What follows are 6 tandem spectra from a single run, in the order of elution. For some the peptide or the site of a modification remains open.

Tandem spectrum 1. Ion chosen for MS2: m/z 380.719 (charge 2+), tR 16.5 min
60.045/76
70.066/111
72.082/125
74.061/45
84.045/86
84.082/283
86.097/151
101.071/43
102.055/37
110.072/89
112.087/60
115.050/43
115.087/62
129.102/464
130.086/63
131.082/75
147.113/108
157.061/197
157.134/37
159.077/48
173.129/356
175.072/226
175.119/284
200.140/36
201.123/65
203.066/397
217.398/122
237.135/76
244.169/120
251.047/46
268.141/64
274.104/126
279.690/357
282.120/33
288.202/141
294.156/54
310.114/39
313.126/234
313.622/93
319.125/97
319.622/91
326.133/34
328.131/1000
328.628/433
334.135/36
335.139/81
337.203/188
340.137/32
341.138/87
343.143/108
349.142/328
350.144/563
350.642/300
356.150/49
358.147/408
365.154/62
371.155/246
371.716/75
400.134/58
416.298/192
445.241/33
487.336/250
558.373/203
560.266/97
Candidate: SDAAKLR
Posterior probability: 90%
Modifications: none
Elemental formula: C31H57N11O11
Explained intensity: 31%
Explained peaks:
60.045/76 = a_1
70.066/111 = n/a
72.082/125 = n/a
74.061/45 = n/a
84.045/86 = n/a
84.082/283 = K-NH3 immonium
86.097/151 = L/I immonium
101.071/43 = n/a
102.055/37 = n/a
110.072/89 = n/a
112.087/60 = R-NH3 immonium
115.050/43 = n/a
115.087/62 = n/a
129.102/464 = n/a
130.086/63 = n/a
131.082/75 = n/a
147.113/108 = n/a
157.061/197 = n/a
157.134/37 = n/a
159.077/48 = n/a
173.129/356 = n/a
175.072/226 = a_2
175.119/284 = y_1
200.140/36 = n/a
201.123/65 = n/a
203.066/397 = b_2
217.398/122 = n/a
237.135/76 = n/a
244.169/120 = y_4++
251.047/46 = n/a
268.141/64 = n/a
274.104/126 = b_3
279.690/357 = y_5++
282.120/33 = n/a
288.202/141 = y_2
294.156/54 = n/a
310.114/39 = n/a
313.126/234 = n/a
313.622/93 = n/a
319.125/97 = n/a
319.622/91 = n/a
326.133/34 = n/a
328.131/1000 = n/a
328.628/433 = n/a
334.135/36 = n/a
335.139/81 = n/a
337.203/188 = y_6++
340.137/32 = n/a
341.138/87 = n/a
343.143/108 = n/a
349.142/328 = n/a
350.144/563 = n/a
350.642/300 = n/a
356.150/49 = n/a
358.147/408 = n/a
365.154/62 = n/a
371.155/246 = n/a
371.716/75 = precursor-H2O++
400.134/58 = n/a
416.298/192 = y_3
445.241/33 = n/a
487.336/250 = y_4
558.373/203 = y_5
560.266/97 = n/a

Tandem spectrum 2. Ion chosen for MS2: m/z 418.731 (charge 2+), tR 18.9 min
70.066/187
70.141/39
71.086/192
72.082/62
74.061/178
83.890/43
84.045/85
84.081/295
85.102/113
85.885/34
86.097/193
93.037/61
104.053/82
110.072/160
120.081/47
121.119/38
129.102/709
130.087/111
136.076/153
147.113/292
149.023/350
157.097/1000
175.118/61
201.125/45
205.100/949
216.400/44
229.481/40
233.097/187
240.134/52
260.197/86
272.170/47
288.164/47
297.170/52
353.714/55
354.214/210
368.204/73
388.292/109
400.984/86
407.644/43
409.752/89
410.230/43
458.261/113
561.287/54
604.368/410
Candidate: TMSEKLK
Posterior probability: 80%
Explained peaks:
70.066/187 = n/a
70.141/39 = n/a
71.086/192 = n/a
72.082/62 = n/a
74.061/178 = a_1
83.890/43 = n/a
84.045/85 = E-H2O immonium
84.081/295 = K-NH3 immonium
85.102/113 = n/a
85.885/34 = n/a
86.097/193 = L/I immonium
93.037/61 = n/a
104.053/82 = M immonium
110.072/160 = n/a
120.081/47 = n/a
121.119/38 = n/a
129.102/709 = y_1-H2O
130.087/111 = y_1-NH3
136.076/153 = n/a
147.113/292 = y_1
149.023/350 = n/a
157.097/1000 = n/a
175.118/61 = n/a
201.125/45 = n/a
205.100/949 = a_2
216.400/44 = n/a
229.481/40 = n/a
233.097/187 = b_2
240.134/52 = n/a
260.197/86 = y_2
272.170/47 = n/a
288.164/47 = n/a
297.170/52 = n/a
353.714/55 = n/a
354.214/210 = n/a
368.204/73 = y_6++
388.292/109 = y_3
400.984/86 = n/a
407.644/43 = n/a
409.752/89 = n/a
410.230/43 = n/a
458.261/113 = int. SEKL
561.287/54 = n/a
604.368/410 = y_5

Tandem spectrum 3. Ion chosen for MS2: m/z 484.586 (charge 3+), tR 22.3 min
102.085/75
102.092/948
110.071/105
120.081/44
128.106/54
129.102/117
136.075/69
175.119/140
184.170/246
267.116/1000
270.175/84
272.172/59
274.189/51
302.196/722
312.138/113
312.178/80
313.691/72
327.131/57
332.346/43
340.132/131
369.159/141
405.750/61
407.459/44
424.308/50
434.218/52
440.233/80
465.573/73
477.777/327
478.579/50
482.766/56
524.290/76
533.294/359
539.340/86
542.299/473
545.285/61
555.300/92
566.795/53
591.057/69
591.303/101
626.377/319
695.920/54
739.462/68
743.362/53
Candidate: not identified

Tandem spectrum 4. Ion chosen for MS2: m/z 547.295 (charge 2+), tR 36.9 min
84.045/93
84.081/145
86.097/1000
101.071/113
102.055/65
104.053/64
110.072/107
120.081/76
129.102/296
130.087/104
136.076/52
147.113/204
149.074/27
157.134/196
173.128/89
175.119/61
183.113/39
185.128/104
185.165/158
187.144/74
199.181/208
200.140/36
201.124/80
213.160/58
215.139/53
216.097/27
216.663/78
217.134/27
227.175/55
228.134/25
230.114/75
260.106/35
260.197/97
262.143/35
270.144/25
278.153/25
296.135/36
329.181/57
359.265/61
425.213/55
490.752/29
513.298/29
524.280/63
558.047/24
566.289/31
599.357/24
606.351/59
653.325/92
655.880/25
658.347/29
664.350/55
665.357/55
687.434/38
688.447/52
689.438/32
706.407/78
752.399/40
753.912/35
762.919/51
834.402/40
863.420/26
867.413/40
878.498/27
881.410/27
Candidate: LLNRFGMDK
Posterior probability: 45%
Explained peaks:
84.045/93 = n/a
84.081/145 = K-NH3 immonium
86.097/1000 = L/I immonium
101.071/113 = n/a
102.055/65 = n/a
104.053/64 = M immonium
110.072/107 = n/a
120.081/76 = F immonium
129.102/296 = y_1-H2O
130.087/104 = y_1-NH3
136.076/52 = n/a
147.113/204 = y_1
149.074/27 = n/a
157.134/196 = n/a
173.128/89 = n/a
175.119/61 = n/a
183.113/39 = n/a
185.128/104 = n/a
185.165/158 = n/a
187.144/74 = n/a
199.181/208 = a_2
200.140/36 = n/a
201.124/80 = n/a
213.160/58 = n/a
215.139/53 = n/a
216.097/27 = n/a
216.663/78 = n/a
217.134/27 = n/a
227.175/55 = b_2
228.134/25 = n/a
230.114/75 = n/a
260.106/35 = n/a
260.197/97 = n/a
262.143/35 = y_2
270.144/25 = n/a
278.153/25 = n/a
296.135/36 = n/a
329.181/57 = n/a
359.265/61 = n/a
425.213/55 = n/a
490.752/29 = y_8++
513.298/29 = n/a
524.280/63 = n/a
558.047/24 = n/a
566.289/31 = n/a
599.357/24 = n/a
606.351/59 = n/a
653.325/92 = n/a
655.880/25 = n/a
658.347/29 = n/a
664.350/55 = n/a
665.357/55 = n/a
687.434/38 = n/a
688.447/52 = n/a
689.438/32 = n/a
706.407/78 = n/a
752.399/40 = n/a
753.912/35 = n/a
762.919/51 = n/a
834.402/40 = n/a
863.420/26 = n/a
867.413/40 = y_7
878.498/27 = n/a
881.410/27 = n/a

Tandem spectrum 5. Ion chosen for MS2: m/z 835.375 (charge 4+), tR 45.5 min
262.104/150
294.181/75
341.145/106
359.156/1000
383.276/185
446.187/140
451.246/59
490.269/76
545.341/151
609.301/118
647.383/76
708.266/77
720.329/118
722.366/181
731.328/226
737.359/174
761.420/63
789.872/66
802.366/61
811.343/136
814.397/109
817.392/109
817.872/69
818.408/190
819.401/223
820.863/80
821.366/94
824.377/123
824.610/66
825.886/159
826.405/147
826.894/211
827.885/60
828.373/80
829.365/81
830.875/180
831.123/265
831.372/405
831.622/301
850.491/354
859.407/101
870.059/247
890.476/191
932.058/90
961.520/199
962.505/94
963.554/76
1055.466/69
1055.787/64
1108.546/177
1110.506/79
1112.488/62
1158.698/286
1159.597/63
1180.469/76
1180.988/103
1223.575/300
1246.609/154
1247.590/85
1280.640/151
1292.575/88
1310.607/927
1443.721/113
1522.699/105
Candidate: no confident match

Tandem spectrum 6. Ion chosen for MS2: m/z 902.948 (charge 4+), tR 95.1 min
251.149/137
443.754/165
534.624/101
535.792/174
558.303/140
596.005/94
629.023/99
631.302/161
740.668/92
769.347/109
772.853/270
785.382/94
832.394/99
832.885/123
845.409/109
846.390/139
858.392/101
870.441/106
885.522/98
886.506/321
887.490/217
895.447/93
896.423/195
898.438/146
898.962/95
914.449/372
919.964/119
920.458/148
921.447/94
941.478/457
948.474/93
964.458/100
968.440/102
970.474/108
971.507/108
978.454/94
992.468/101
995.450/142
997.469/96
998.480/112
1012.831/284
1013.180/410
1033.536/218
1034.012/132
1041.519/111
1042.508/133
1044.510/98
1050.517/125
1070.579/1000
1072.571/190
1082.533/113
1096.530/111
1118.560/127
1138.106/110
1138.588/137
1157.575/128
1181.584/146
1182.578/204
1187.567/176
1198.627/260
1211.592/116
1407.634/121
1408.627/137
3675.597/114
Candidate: EGSLGDELLPLGYAEPEPQEGASAGAPSPTLELASR
Posterior probability: 60%
Explained peaks:
251.149/137 = n/a
443.754/165 = y_8++
534.624/101 = n/a
535.792/174 = y_10++
558.303/140 = n/a
596.005/94 = n/a
629.023/99 = n/a
631.302/161 = int. PLGYAE
740.668/92 = n/a
769.347/109 = n/a
772.853/270 = n/a
785.382/94 = n/a
832.394/99 = n/a
832.885/123 = n/a
845.409/109 = n/a
846.390/139 = n/a
858.392/101 = n/a
870.441/106 = n/a
885.522/98 = n/a
886.506/321 = y_8
887.490/217 = n/a
895.447/93 = n/a
896.423/195 = b_9-H2O
898.438/146 = precursor-H2O++++
898.962/95 = n/a
914.449/372 = b_9
919.964/119 = y_19++
920.458/148 = y_19++ isotope
921.447/94 = n/a
941.478/457 = n/a
948.474/93 = n/a
964.458/100 = n/a
968.440/102 = n/a
970.474/108 = n/a
971.507/108 = n/a
978.454/94 = n/a
992.468/101 = n/a
995.450/142 = n/a
997.469/96 = n/a
998.480/112 = n/a
1012.831/284 = n/a
1013.180/410 = n/a
1033.536/218 = n/a
1034.012/132 = n/a
1041.519/111 = n/a
1042.508/133 = n/a
1044.510/98 = n/a
1050.517/125 = n/a
1070.579/1000 = y_10
1072.571/190 = n/a
1082.533/113 = n/a
1096.530/111 = n/a
1118.560/127 = n/a
1138.106/110 = n/a
1138.588/137 = n/a
1157.575/128 = n/a
1181.584/146 = b_12
1182.578/204 = b_12 isotope
1187.567/176 = n/a
1198.627/260 = y_12
1211.592/116 = n/a
1407.634/121 = n/a
1408.627/137 = n/a
3675.597/114 = n/a

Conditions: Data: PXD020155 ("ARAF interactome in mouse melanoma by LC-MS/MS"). Sampled organism(s): Mus musculus. The study asks which proteins bind ARAF in NRAS-mutated mouse melanoma cells. Endogenous ARAF was immunoprecipitated from ARAF-only cells (BRAF and CRAF double knockout, 5 replicates) and from control cells with shRNA knockdown of ARAF (4 replicates). The immune complexes were compared by label-free quantitative LC-MS/MS. NP40 lysis; anti-ARAF immunoprecipitation with protein-A magnetic beads; on-bead trypsin/LysC digestion; C18 StageTip desalting; nanoLC on a 50 cm C18 column; Q Exactive HF-X, data-dependent top-20 HCD, label-free. Sample conditions: strain: NRAS-mutated mouse melanoma cells; material: cultured melanoma cells; medium: HAM F-12 with 10% fetal bovine serum; extract: anti-ARAF immunoprecipitation, on-bead tryptic digest. Digestion was done with trypsin. Instrument = Q Exactive HF-X; fragmentation = HCD.